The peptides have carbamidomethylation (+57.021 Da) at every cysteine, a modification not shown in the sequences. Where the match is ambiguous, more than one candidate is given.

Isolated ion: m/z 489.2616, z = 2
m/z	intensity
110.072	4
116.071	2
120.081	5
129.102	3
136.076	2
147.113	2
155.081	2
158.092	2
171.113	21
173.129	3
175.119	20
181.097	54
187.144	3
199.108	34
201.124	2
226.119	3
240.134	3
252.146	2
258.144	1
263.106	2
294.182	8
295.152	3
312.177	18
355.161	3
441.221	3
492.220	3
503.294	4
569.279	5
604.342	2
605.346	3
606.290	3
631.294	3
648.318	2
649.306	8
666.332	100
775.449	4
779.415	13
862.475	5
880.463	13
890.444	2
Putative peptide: PTIPQEHR, probability 99%
Mods: none
Bonds covered: 7 of 7
Neutral mass: 976.509 Da
Residues whose order the peaks leave open: none
What each peak is: 110.072: imm H; 158.092: y1-NH3; 171.113: a2; 175.119: y1; 181.097: b2-H2O; 199.108: b2; 226.119: int(PQ); 294.182: b3-H2O; 295.152: y2-NH3; 312.177: y2; 355.161: int(PQE); 441.221: y3; 492.220: int(PQEH); 569.279: y4; 648.318: y5-H2O; 649.306: y5-NH3; 666.332: y5; 779.415: y6; 880.463: y7

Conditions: The study covers Spodoptera frugiperda and Trichoplusia ni. Sample details: strain: Sf21; material: cells; extract: tryptic peptides, high pH reversed-phase prefractionated; method: MaxQuant Andromeda peak list, HCD FTMS. Digestion enzyme: trypsin. Peaks come from MaxQuant's processed lists, in which most multiply charged fragments are given as 1+.